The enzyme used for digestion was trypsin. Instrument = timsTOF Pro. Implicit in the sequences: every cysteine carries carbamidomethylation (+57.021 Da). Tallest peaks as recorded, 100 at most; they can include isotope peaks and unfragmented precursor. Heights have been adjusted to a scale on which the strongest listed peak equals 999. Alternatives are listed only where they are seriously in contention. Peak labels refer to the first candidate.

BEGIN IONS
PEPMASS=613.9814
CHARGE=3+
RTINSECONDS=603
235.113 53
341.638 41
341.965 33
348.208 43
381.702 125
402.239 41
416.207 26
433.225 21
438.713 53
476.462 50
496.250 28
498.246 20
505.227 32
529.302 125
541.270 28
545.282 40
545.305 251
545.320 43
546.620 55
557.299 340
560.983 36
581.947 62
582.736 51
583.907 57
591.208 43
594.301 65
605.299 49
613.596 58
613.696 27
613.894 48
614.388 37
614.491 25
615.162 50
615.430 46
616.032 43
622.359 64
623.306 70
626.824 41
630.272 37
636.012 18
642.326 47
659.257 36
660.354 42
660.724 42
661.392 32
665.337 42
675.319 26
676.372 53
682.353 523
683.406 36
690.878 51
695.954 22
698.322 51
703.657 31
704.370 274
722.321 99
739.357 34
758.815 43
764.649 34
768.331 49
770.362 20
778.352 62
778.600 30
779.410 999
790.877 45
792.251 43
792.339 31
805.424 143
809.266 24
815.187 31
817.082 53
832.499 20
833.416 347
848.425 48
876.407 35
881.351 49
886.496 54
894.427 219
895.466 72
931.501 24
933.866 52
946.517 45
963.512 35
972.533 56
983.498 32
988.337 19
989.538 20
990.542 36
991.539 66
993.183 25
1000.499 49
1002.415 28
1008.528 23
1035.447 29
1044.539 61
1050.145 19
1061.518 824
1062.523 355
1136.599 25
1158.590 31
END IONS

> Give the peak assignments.
545.305 = y4; 682.353 = y5 +H; 779.410 = y6 +P; 894.427 = y7 +D; 642.326 = y10^2+ +FEI; 557.299 = b5; 704.370 = b6 +F; 833.416 = b7 +E; 946.517 = b8 +I; 1061.518 = b9 +D; 1158.590 = b10 +P; 665.337 = y5-17; 381.702 = y6-17^2+; 438.713 = y7-18^2+; 676.372 = a6; 505.227 = int(FEID); 605.299 = int(PHLQE); 1062.523 = b9 isotope

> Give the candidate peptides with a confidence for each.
{"RGETIFEIDPHLQER": 0.99}

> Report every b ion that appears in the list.
b5, b6, b7, b8, b9 and b10.

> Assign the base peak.
mz=779.410; ion=y6; description=the last 6 residues (PHLQER), charge 1+

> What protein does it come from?
Suppressor of fused homolog (Sufu, Q9Z0P7), residues 240 to 254.

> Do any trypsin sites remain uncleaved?
1 missed: after R1.